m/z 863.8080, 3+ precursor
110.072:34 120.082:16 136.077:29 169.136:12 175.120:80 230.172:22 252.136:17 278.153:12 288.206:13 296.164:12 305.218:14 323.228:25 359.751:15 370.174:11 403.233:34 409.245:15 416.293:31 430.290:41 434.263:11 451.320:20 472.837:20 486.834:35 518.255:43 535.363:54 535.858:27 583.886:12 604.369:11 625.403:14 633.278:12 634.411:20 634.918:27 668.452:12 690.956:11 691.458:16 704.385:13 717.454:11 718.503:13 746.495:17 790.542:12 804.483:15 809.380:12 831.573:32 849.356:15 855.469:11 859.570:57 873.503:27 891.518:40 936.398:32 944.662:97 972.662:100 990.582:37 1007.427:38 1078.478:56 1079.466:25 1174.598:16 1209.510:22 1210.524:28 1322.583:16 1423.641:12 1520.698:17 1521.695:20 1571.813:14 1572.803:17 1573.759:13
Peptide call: [TMTpro]-RATLLLPPTLMAASSEDDIDR
Match confidence: 0.99
Chemical formula: C105[13C]7H190N28[15N]2O37S
Share of listed intensity explained: 63%
Bond coverage: 15 of 20
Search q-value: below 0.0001
Taxon: Mus musculus
Measured neutral mass: 2588.402 Da
Marked peaks: 175.120: y1 | 403.233: y3 | 518.255: y4 | 633.278: y5 | 849.356: y7 | 936.398: y8 | 1007.427: y9 | 1078.478: y10 | 1209.510: y11 | 1322.583: y12 | 1423.641: y13 | 1520.698: y14 | 809.380: y15(2+) | 746.495: b4 | 859.570: b5 | 430.290: b5(2+) | 972.662: b6 | 486.834: b6(2+) | 535.363: b7(2+) | 583.886: b8(2+) | 634.411: b9(2+) | 690.956: b10(2+) | 625.403: b9-H2O(2+) | 831.573: a5 | 944.662: a6 | 278.153: int. PPT-H2O | 296.164: int. PPT | 409.245: int. LPPT | 305.218: whole tag | 634.918: b9(2+)+i | 691.458: b10(2+)+i | 1210.524: y11+i | 1521.695: y14+i

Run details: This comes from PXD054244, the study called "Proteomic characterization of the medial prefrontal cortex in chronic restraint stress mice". Species of origin: Mus musculus. Sample details: material: medial prefrontal cortex. The peptides come from proteins digested with trypsin. Acquisition was done on Orbitrap Fusion Lumos.